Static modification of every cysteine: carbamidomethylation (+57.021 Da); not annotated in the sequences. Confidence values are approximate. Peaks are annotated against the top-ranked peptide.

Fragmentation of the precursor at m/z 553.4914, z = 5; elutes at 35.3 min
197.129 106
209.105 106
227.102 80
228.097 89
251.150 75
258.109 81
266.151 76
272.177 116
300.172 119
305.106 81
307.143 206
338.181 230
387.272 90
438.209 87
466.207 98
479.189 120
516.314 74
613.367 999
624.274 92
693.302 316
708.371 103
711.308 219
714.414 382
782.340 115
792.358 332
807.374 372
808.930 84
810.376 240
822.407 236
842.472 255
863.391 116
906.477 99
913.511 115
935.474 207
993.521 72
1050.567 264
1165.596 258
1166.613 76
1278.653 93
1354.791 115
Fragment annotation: 258.109 internal-AAD; 338.181 internal-SLH; 387.272 y3; 438.209 internal-HAQT; 516.314 y4; 613.367 y5; 708.371 y12^2; 714.414 y6; 842.472 y7; 913.511 y8; 1050.567 y9; 1165.596 y10
Proposed sequence: AAADAAHSASVPVSLHLDHAQTPELVR
Conf.: 90%
Calculated monoisotopic mass: 2762.4100 Da | Precursor error: +3.8 ppm | Explained intensity: 42% | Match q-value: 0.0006 | Observed mass: 2762.421 Da

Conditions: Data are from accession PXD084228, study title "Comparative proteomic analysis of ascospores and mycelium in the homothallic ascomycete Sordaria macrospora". Species: Sordaria macrospora. Sample conditions: genotype: wild type; medium: SWG medium. The protease used was trypsin. The instrument in this experiment was Q Exactive HF; ions were fragmented by HCD.